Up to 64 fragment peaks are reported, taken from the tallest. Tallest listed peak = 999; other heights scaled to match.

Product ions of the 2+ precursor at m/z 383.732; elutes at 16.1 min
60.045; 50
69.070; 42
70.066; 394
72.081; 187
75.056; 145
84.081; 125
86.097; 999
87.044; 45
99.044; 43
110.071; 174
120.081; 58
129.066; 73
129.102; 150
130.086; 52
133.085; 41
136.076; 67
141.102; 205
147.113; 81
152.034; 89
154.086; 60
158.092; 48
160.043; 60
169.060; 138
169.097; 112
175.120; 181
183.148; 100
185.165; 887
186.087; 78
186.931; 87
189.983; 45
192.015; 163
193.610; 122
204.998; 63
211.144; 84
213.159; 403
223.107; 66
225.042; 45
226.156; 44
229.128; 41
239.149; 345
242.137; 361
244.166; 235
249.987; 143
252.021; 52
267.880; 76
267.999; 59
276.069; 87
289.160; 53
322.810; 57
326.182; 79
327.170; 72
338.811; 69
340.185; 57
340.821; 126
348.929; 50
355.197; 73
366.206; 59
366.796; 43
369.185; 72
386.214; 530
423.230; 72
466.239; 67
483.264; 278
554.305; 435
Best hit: IVAPPGGR (confident, 99%)
PTMs: none
Elemental formula: C34H59N11O9
Intensity explained: 57%
Bond coverage: 5 of 7
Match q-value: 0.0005
Neutral mass: 765.449 Da
Order taken from the database: I1-V2
Annotated peaks:
60.045; 50 = ?
69.070; 42 = ?
70.066; 394 = Imm-P
72.081; 187 = Imm-V
75.056; 145 = ?
84.081; 125 = ?
86.097; 999 = Imm-L/I
87.044; 45 = ?
99.044; 43 = ?
110.071; 174 = ?
120.081; 58 = ?
129.066; 73 = ?
129.102; 150 = ?
130.086; 52 = ?
133.085; 41 = ?
136.076; 67 = ?
141.102; 205 = internal AP-CO
147.113; 81 = ?
152.034; 89 = ?
154.086; 60 = ?
158.092; 48 = y1-NH3
160.043; 60 = ?
169.060; 138 = ?
169.097; 112 = internal AP
175.120; 181 = y1
183.148; 100 = ?
185.165; 887 = a2
186.087; 78 = ?
186.931; 87 = ?
189.983; 45 = ?
192.015; 163 = ?
193.610; 122 = y4^2
204.998; 63 = ?
211.144; 84 = ?
213.159; 403 = b2
223.107; 66 = ?
225.042; 45 = ?
226.156; 44 = ?
229.128; 41 = ?
239.149; 345 = ?
242.137; 361 = y5^2
244.166; 235 = ?
249.987; 143 = ?
252.021; 52 = ?
267.880; 76 = ?
267.999; 59 = ?
276.069; 87 = ?
289.160; 53 = y3
322.810; 57 = ?
326.182; 79 = ?
327.170; 72 = ?
338.811; 69 = ?
340.185; 57 = ?
340.821; 126 = ?
348.929; 50 = ?
355.197; 73 = ?
366.206; 59 = ?
366.796; 43 = ?
369.185; 72 = y4-NH3
386.214; 530 = y4
423.230; 72 = ?
466.239; 67 = y5-NH3
483.264; 278 = y5
554.305; 435 = y6

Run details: This one is from Mus musculus. Experimental condition: material: cerebral cortex; genotype: 14-3-3θ S232A knock-in; sex: male; time: 3 months of age; extract: anti-14-3-3θ immunoprecipitation. Proteolytic enzyme: trypsin. Instrument: LTQ Orbitrap Velos, HCD.